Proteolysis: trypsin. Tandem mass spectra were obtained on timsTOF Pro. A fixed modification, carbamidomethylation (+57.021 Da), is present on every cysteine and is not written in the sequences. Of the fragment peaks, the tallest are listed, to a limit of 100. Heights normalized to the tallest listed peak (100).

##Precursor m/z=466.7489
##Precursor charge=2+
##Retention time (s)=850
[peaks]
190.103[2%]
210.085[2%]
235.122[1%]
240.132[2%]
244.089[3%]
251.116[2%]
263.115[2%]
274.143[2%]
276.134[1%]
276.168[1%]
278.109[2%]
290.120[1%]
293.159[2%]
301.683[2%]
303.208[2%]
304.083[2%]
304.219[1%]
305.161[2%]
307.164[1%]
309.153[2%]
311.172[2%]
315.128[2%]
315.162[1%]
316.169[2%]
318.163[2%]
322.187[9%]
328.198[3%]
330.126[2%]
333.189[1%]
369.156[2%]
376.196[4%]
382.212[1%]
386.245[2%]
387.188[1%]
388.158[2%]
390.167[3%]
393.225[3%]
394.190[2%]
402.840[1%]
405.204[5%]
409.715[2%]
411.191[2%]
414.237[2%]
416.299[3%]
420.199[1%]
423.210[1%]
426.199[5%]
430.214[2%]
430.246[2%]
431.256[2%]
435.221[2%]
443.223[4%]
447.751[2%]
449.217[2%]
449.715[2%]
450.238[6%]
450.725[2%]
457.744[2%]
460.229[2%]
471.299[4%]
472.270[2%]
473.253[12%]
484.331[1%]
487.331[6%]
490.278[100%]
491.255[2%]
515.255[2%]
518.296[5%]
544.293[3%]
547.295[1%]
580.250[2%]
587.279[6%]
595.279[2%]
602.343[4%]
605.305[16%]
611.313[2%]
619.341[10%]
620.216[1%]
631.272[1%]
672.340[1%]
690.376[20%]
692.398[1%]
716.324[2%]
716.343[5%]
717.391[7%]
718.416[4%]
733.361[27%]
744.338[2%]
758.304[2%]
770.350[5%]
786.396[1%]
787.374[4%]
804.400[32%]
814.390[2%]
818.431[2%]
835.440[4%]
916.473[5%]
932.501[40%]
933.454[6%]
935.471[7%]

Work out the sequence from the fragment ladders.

The precursor at m/z 466.7489, charge 2+, has a neutral mass of 931.483 Da.

y series, read from the C-terminus, beginning at water plus a proton (19.018):
y2 322.187: +303.169 = possibly F + R (order not shown)
y3 393.225: +71.038 = A
y4 490.278: +97.053 = P
y5 605.305: +115.027 = D
y6 733.361: +128.056 = Q
y7 804.400: +71.039 = A
Subtract the last y ion from the whole peptide (MH+): 128.09 = K

b series, read from the N-terminus, starting from a proton (1.007):
b ion 328.198: +327.191 = a gap (residues unknown)
b ion 443.223: +115.025 = D
b ion 611.313: +168.090 = possibly A + P (order not shown)
Step from the final b ion to the whole peptide (MH+ - H2O): 303.17 = possibly F + R (order not shown)

Combined: KAQDPA{303.169}. These steps give only the mass of each gap.

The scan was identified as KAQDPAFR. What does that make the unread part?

Gap 303.169 -> FR (303.170)
The whole peptide comes to 931.488 Da, against 931.483 measured.

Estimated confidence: 0.99
Fragment matches: 322.19: y2 | 393.23: y3 | 490.28: y4 | 605.31: y5 | 733.36: y6 | 804.40: y7 | 328.20: b3 | 443.22: b4 | 611.31: b6 | 305.16: y2-NH3 | 376.20: y3-NH3 | 472.27: y4-H2O | 473.25: y4-NH3 | 716.34: y6-NH3 | 786.40: y7-H2O | 787.37: y7-NH3 | 394.19: y7-NH3^2 | 311.17: b3-NH3 | 426.20: b4-NH3 | 457.74: parent-H2O^2 | 932.50: parent | 315.13: internal AQD